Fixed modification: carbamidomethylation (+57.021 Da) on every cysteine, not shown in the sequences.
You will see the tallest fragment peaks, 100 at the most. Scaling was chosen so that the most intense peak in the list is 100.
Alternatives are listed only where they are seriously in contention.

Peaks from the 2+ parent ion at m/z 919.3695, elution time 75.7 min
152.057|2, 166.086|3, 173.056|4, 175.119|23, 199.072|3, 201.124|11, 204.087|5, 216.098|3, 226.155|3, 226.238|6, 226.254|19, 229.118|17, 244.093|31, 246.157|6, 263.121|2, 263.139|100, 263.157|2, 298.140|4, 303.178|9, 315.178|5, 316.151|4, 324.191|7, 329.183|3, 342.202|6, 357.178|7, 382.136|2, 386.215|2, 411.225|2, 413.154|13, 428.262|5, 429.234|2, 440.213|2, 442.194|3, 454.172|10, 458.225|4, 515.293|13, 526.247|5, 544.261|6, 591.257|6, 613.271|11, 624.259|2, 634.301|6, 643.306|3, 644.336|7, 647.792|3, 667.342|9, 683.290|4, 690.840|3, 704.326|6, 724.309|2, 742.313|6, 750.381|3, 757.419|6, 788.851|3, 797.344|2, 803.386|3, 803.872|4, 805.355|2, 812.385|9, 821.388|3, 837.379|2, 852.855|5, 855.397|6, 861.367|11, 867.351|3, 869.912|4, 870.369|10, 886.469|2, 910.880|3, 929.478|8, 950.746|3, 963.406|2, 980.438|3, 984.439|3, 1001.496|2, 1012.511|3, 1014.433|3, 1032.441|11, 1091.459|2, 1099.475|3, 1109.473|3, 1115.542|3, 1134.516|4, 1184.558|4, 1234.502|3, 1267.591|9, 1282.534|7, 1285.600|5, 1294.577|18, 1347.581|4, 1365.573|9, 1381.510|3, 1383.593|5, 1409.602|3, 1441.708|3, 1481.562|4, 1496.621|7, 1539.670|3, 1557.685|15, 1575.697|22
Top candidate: DGALTS(ph)NDELESIS(ph)AR 98%
Modified residues: phosphorylation on S6 and phosphorylation on S14
Elemental formula: C67H114N20O36P2
Calculated mass: 1836.7180 Da
Intensity explained: 28%
Backbone bonds with an ion: 12 of 15
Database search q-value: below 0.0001
Neutral mass: 1836.724 Da
Peak identities: {"y1": 175.119, "y2": 246.157, "y3": 413.154, "y5": 613.271, "y6": 742.313, "y7": 855.397, "y8": 984.439, "y9": 1099.475, "y12": 1481.562, "b2": 173.056, "b3": 244.093, "b4": 357.178, "b5": 458.225, "y3-H3PO4": 315.178, "y4-H3PO4": 428.262, "y5-H3PO4": 515.293, "y6-H3PO4": 644.336, "y6-H2O": 724.309, "y7-H3PO4": 757.419, "y8-H3PO4": 886.469, "y9-H3PO4": 1001.496, "y10-H3PO4": 1115.542, "y11-H3PO4": 1282.534, "y12-H3PO4": 1383.593, "y15-H2O 2+": 852.855, "b5-H2O": 440.213, "a3": 216.098, "a4": 329.183, "int(LTS(ph))": 382.136}

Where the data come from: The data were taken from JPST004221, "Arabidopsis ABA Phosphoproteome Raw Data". The sample material stems from Arabidopsis thaliana. Conditions of this sample: strain: Col-0; genotype: wild type; material: root; treatment: abscisic acid (ABA); dose: 50 µM; time: 0 min; extract: phosphopeptide enrichment (HAMMOC). Protein digestion was performed with trypsin. Note that the data were acquired on Q Exactive with HCD fragmentation.